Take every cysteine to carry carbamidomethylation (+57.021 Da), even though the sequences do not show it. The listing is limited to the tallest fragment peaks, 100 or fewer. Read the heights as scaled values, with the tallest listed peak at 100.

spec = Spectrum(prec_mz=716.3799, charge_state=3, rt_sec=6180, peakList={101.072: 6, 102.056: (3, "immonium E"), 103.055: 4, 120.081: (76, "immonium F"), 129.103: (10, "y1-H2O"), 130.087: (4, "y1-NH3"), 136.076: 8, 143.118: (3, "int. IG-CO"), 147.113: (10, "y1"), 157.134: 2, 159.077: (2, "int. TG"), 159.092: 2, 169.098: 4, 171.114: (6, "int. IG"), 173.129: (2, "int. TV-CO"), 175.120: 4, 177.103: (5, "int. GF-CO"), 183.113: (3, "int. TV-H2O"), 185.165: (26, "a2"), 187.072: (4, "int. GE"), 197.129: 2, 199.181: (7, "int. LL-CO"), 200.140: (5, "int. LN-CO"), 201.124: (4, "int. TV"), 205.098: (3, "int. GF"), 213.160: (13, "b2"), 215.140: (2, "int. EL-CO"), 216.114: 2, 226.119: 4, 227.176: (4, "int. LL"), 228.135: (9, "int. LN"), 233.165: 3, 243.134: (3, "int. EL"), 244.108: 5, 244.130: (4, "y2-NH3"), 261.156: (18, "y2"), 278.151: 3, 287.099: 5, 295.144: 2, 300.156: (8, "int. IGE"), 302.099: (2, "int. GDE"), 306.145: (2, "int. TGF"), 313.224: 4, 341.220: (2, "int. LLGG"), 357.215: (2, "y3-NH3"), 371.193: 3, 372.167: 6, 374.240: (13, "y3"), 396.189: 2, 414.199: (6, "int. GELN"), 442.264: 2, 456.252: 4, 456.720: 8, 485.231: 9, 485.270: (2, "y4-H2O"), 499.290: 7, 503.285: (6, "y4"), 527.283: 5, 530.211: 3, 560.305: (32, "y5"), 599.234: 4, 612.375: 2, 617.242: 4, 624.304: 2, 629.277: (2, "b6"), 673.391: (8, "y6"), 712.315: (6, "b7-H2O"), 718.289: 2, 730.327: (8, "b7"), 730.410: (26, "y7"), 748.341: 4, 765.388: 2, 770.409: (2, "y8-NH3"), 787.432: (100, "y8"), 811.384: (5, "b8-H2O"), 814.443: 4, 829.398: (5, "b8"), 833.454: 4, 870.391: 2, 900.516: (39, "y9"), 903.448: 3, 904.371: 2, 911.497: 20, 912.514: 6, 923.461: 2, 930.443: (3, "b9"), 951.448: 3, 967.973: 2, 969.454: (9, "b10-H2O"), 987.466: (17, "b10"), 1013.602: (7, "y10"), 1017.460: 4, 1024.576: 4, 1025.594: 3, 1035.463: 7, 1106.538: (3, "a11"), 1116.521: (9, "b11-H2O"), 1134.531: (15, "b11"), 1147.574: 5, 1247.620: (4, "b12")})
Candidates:
1. VIGDEDTVTGFLLGGIGELNK (99%)
Theoretical neutral mass: 2146.1158 Da
Precursor mass error: +1.0 ppm
Explained intensity: 74%
Protein's organism: Homo sapiens
Neutral mass: 2146.118 Da
Order not fixed by the main ion series: V1-I2, G3-D6

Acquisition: Source species: Homo sapiens. Fragmentation: HCD.